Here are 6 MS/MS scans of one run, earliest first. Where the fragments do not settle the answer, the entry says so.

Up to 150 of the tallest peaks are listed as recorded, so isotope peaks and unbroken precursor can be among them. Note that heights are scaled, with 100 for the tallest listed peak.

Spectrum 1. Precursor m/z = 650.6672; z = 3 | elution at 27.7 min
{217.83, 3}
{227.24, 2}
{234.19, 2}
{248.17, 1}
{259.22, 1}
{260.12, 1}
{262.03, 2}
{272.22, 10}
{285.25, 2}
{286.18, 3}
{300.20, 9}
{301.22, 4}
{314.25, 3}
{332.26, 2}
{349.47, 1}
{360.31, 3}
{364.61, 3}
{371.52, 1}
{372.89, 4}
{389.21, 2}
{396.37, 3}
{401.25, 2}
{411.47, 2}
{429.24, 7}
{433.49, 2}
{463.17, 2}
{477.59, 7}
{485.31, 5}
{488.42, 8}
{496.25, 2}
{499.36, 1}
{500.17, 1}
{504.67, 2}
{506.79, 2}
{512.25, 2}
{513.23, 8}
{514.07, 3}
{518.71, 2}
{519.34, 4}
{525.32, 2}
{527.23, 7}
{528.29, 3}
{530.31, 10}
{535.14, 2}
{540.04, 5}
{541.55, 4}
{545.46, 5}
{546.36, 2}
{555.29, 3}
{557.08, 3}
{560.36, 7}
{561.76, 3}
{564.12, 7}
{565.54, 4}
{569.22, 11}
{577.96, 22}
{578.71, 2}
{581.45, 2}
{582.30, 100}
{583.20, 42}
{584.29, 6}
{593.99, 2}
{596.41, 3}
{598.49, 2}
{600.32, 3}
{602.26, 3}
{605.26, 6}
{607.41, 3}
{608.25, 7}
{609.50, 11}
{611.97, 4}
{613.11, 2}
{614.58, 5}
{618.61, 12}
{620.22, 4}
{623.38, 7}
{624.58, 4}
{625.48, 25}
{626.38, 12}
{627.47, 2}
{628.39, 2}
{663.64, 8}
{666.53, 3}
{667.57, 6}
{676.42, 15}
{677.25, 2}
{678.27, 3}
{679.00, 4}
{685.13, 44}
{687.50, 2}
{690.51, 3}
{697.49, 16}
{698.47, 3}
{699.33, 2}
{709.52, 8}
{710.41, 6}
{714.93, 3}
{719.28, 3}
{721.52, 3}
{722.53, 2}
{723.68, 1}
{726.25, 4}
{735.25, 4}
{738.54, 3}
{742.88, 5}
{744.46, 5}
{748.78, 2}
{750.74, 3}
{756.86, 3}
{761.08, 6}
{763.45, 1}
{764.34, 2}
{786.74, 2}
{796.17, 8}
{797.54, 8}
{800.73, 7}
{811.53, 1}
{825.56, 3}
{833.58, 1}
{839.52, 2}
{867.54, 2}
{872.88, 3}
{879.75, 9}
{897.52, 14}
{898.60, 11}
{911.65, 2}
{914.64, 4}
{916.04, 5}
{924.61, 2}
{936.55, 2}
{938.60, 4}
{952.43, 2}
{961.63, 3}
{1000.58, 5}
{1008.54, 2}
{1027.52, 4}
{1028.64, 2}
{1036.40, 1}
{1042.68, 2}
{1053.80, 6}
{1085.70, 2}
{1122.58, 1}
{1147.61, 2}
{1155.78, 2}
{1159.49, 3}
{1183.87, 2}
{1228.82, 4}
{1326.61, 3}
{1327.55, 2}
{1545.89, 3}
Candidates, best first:
1) KRNPEPW(+15.99)ETVDPNVPR, 0.70
Ion assignments: 272.22 is y(2) | 485.31 is y(4) | 496.25 is b(4) | 569.22 is b(9)-18^2 or b(9)-17^2 | 577.96 is b(9)^2 | 582.30 is y(5) | 583.20 is y(5) 13C | 607.41 is b(5)-18 | 618.61 is b(10)-18^2 | 625.48 is b(5) | 626.38 is b(5) 13C | 685.13 is b(11)^2 | 697.49 is y(6) | 698.47 is y(6) 13C | 879.75 is b(15)-18^2 | 897.52 is y(8) | 924.61 is b(7)

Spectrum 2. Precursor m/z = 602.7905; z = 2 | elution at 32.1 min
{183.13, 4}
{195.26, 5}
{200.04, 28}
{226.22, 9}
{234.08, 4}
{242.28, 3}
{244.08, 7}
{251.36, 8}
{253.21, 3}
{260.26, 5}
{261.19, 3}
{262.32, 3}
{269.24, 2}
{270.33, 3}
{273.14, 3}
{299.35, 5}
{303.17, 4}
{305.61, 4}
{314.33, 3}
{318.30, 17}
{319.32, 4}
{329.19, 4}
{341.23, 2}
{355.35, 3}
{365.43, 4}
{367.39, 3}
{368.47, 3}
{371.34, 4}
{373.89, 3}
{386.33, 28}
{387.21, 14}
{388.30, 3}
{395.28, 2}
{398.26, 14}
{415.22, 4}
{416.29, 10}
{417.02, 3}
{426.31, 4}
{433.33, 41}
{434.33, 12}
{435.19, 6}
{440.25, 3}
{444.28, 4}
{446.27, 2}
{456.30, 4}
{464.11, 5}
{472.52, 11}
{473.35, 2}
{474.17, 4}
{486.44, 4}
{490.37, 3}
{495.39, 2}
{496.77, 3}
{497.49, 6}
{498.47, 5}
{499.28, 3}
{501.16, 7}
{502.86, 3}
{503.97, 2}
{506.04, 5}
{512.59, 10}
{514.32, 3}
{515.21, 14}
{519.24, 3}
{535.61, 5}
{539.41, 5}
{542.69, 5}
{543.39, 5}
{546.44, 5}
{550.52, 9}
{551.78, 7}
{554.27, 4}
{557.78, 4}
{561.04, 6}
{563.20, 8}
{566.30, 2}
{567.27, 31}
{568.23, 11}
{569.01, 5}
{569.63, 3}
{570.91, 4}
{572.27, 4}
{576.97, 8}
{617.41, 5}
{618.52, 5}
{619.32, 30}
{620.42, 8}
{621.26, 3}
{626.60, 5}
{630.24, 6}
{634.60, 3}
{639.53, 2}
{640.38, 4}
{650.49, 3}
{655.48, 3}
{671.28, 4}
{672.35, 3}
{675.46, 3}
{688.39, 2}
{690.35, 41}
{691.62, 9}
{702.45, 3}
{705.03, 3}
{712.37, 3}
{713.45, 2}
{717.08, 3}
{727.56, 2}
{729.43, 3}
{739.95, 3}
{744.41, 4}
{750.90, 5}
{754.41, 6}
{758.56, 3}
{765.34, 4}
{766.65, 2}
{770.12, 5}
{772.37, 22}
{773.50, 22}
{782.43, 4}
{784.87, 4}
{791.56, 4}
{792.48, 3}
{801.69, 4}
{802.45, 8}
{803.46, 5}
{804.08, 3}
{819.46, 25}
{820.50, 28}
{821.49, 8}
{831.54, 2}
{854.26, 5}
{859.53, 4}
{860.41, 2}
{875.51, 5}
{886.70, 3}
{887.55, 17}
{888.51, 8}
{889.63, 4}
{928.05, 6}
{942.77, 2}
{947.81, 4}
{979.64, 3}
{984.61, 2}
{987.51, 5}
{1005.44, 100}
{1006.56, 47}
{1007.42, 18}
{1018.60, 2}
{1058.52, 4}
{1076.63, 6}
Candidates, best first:
1) AKWEAWN(+0.98)GNK, 0.98
Ion assignments: 183.13 is b(2)-17 | 200.04 is b(2) | 318.30 is y(3) | 386.33 is b(3) | 416.29 is y(4)-17 | 433.33 is y(4) | 434.33 is y(4) 13C | 515.21 is b(4) | 567.27 is y(9)^2 | 619.32 is y(5) | 620.42 is y(5) 13C | 690.35 is y(6) | 754.41 is b(6)-18 | 772.37 is b(6) | 819.46 is y(7) | 887.55 is b(7) | 888.51 is b(7) 13C | 1005.44 is y(8) | 1006.56 is y(8) 13C | 1058.52 is b(9)

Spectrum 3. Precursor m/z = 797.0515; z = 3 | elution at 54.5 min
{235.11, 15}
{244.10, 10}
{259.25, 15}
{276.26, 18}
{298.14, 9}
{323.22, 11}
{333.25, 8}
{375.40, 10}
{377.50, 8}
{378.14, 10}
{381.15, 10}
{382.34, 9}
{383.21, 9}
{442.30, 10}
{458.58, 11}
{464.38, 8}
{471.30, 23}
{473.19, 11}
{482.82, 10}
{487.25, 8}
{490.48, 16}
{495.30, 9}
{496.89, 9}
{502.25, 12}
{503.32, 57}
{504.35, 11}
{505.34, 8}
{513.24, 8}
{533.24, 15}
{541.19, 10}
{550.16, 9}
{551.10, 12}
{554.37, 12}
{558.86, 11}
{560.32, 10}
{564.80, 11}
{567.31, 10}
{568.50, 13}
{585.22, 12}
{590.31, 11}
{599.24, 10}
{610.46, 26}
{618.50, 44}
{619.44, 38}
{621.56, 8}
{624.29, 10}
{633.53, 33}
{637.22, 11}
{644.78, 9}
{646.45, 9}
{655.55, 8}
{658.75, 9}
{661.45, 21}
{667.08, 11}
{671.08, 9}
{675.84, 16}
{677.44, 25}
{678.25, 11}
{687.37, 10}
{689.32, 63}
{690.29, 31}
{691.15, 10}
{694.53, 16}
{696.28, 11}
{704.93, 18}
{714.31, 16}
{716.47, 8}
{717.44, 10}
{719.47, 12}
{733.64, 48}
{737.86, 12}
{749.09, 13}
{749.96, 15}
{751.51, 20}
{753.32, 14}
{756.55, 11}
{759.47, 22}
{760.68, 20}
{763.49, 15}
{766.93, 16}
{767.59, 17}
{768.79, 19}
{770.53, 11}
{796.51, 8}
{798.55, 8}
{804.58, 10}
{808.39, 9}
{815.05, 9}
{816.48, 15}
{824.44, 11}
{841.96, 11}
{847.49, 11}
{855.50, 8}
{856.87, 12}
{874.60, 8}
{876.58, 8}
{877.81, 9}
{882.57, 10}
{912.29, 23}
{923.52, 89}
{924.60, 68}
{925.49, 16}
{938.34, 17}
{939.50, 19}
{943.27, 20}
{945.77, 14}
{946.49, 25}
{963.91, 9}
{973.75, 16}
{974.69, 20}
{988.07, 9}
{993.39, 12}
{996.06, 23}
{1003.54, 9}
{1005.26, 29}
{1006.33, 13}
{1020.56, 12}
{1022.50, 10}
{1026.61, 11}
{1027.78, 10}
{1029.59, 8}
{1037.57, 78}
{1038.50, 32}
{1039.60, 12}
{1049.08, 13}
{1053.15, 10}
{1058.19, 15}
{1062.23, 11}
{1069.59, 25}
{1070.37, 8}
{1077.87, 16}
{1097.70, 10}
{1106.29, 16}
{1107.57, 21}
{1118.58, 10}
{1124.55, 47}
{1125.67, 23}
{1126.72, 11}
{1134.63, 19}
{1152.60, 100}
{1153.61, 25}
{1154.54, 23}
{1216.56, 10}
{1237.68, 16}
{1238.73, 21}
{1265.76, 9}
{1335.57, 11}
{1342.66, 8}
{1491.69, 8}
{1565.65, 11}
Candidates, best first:
1) YAFGQEKNVSLNN(+0.98)FSADQVTR, 0.80
2) YAFGQEKNVSLNNFSADQ(+0.98)VTR, 0.15
Ion assignments for the first candidate: 235.11 is b(2) | 276.26 is y(2) | 375.40 is y(3) | 503.32 is y(4) | 504.35 is y(4) 13C | 567.31 is b(5) | 618.50 is y(5) | 633.53 is y(11)^2 | 689.32 is y(6) | 690.29 is y(6) 13C | 696.28 is b(6) | 733.64 is b(13)^2 | 824.44 is b(7) | 847.49 is y(15)^2 | 912.29 is y(16)^2 | 923.52 is y(8) | 1020.56 is b(9)-17 or y(9)-18 | 1037.57 is b(9) | 1038.50 is y(9) | 1039.60 is y(9) 13C | 1124.55 is b(10) | 1125.67 is b(10) 13C | 1152.60 is y(10) | 1153.61 is y(10) 13C | 1237.68 is b(11)

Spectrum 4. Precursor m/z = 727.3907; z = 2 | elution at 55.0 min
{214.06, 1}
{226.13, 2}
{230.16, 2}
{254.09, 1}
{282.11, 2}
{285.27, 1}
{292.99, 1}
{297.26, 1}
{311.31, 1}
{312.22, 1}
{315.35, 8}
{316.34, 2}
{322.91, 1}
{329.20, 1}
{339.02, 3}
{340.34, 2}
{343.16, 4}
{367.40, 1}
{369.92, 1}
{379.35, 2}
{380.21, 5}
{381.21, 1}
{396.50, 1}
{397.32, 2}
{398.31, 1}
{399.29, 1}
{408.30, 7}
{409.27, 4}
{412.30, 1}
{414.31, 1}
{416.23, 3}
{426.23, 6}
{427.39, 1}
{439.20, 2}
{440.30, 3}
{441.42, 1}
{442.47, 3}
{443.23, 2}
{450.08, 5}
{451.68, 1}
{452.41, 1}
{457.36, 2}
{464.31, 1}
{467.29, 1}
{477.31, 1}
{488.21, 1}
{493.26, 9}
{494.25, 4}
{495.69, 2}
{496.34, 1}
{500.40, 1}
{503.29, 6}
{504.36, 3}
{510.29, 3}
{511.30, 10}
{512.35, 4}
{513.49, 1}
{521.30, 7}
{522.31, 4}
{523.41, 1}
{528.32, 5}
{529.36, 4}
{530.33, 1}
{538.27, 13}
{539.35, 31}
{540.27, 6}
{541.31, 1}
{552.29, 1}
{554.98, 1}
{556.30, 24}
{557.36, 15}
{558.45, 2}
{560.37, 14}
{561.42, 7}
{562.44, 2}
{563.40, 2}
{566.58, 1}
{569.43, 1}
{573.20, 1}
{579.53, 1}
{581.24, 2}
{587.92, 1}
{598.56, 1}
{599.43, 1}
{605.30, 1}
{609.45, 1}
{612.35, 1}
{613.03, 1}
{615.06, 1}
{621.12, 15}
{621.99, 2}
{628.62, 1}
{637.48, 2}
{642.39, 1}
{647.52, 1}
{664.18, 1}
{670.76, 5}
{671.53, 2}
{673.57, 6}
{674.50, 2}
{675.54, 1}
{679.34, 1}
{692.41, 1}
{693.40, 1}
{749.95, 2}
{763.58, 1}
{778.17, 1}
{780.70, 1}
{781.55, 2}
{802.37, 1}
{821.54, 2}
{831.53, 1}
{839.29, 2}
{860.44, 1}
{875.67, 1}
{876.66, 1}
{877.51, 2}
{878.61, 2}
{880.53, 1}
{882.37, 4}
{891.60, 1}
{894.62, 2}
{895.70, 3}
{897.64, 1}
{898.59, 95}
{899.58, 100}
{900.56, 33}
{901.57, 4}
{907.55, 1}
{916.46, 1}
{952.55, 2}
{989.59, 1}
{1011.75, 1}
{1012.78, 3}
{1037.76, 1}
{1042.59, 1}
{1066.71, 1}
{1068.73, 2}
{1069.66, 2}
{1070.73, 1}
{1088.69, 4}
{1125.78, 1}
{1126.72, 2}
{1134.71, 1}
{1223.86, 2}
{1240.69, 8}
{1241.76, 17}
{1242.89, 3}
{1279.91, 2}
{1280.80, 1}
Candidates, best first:
1) NVN(+0.98)GGIPQLGSLQR, 0.99
Ion assignments: 416.23 is y(3) | 426.23 is b(5)-17 | 427.39 is b(5)-17 13C | 443.23 is b(5) | 503.29 is y(4) | 528.32 is a(6) | 538.27 is b(6)-18 | 539.35 is b(6)-17 | 540.27 is b(6)-17 13C | 556.30 is b(6) | 560.37 is y(5) | 561.42 is y(5) 13C | 621.12 is y(12)^2 | 673.57 is y(6) | 674.50 is y(6) 13C | 877.51 is b(9)-17 | 898.59 is y(8) | 1068.73 is y(10) | 1240.69 is y(12)

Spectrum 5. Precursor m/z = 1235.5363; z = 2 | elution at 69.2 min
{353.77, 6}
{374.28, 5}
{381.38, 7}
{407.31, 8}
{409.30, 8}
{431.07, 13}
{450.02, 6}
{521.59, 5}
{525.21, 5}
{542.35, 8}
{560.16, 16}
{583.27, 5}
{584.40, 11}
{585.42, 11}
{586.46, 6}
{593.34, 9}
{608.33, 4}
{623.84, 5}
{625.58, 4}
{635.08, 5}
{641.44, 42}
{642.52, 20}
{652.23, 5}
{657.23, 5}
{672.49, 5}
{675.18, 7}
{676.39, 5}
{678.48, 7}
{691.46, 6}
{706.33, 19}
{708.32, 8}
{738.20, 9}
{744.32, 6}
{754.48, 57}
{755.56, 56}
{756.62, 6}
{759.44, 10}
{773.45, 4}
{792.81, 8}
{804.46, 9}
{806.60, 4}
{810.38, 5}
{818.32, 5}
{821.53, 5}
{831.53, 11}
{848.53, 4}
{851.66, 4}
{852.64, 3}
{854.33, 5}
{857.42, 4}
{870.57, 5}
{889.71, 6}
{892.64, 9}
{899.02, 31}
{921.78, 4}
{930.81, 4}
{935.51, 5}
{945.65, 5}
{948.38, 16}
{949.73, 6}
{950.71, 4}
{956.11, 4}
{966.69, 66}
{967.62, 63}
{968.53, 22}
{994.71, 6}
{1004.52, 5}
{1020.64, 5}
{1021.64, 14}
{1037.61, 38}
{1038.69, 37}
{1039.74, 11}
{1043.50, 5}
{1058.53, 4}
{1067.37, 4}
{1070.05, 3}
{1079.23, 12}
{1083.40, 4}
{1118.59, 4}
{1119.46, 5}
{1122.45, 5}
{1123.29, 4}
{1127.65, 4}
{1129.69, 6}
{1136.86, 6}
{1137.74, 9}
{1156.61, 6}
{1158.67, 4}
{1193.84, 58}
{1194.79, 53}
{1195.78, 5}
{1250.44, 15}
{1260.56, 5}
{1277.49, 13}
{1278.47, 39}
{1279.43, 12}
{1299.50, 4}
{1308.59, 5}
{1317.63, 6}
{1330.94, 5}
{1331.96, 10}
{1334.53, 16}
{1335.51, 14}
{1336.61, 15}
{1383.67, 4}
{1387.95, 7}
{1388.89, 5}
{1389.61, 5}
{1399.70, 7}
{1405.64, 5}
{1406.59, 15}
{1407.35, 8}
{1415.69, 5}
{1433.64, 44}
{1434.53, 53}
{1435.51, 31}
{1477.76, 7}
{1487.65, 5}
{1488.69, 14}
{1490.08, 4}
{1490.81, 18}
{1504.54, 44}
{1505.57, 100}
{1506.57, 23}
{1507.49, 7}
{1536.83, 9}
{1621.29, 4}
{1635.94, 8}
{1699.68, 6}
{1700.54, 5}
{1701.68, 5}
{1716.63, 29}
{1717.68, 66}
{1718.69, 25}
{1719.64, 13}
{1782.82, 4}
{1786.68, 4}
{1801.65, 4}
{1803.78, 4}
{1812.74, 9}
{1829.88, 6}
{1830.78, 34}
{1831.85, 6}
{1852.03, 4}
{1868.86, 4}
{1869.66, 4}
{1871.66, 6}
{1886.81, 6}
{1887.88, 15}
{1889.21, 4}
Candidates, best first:
1) C(+39.99)GDDEDC(+57.02)FTGHGVAPDIGPIINK, 0.70
Ion assignments: 374.28 is y(3) | 431.07 is b(4) | 560.16 is b(5) | 584.40 is y(5) | 641.44 is y(6) | 642.52 is y(6) 13C | 657.23 is b(6)-18 | 675.18 is b(6) | 754.48 is y(7) | 966.69 is y(9) | 1037.61 is y(10) | 1083.40 is b(9) | 1193.84 is y(12) | 1194.79 is y(12) 13C | 1277.49 is b(11) | 1334.53 is b(12) | 1335.51 is b(12) 13C | 1433.64 is b(13) | 1504.54 is b(14) | 1635.94 is y(16) | 1716.63 is b(16) | 1886.81 is b(18)

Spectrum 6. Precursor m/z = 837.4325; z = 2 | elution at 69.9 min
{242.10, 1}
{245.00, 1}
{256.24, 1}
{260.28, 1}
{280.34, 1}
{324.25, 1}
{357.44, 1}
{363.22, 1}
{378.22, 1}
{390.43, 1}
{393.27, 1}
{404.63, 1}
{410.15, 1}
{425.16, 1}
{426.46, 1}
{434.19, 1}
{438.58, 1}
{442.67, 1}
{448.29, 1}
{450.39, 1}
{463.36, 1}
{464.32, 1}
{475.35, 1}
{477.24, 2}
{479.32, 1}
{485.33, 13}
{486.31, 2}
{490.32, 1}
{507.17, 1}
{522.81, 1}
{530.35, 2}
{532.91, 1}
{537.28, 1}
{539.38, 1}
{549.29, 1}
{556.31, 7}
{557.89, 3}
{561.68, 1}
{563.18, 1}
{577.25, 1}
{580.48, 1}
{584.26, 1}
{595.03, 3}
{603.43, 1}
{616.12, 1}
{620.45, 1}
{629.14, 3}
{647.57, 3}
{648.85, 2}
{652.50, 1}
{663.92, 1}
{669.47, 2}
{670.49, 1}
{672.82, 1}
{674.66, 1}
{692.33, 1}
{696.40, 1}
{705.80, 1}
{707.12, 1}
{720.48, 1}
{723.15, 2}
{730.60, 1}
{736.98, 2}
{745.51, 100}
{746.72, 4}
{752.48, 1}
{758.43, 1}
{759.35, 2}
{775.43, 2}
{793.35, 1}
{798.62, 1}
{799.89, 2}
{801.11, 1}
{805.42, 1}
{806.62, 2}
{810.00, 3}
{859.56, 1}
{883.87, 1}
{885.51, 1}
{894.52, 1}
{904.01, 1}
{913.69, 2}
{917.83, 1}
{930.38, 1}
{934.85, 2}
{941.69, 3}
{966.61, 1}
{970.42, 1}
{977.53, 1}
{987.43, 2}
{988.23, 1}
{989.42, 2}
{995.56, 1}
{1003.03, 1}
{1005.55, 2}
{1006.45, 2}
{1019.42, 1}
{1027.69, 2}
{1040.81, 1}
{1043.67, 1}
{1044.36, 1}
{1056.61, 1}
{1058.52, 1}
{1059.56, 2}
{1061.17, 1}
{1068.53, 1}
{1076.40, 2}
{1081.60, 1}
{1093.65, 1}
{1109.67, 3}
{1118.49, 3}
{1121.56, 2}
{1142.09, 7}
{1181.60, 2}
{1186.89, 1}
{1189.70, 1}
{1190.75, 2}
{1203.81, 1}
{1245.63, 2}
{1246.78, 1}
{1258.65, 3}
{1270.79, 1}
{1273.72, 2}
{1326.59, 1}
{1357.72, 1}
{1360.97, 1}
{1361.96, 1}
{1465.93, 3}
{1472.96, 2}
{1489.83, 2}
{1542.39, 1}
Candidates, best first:
1) ALPFW(+31.99)NDEIAPQIK, 0.90
Ion assignments: 485.33 is y(4) | 486.31 is y(4) 13C | 556.31 is y(5) | 745.51 is y(12)^2 | 1118.49 is b(9) | 1245.63 is y(10) | 1246.78 is y(10) 13C | 1258.65 is a(11)

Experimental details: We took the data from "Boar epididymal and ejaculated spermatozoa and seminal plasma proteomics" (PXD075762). The sample was taken from Sus scrofa domesticus. The study characterises the proteomes of boar epididymal spermatozoa, ejaculated spermatozoa and seminal plasma to identify seminal plasma proteins bound to ejaculated sperm. Pooled samples from several boars were separated by SDS-PAGE into 20 gel bands each, and each band was analysed by nanoLC-MS/MS, in technical triplicate for the sperm samples. Digested with trypsin. Fragmentation was carried out by CID, with LTQ Orbitrap Velos as the instrument. Fragment tolerance: 0.5 m/z.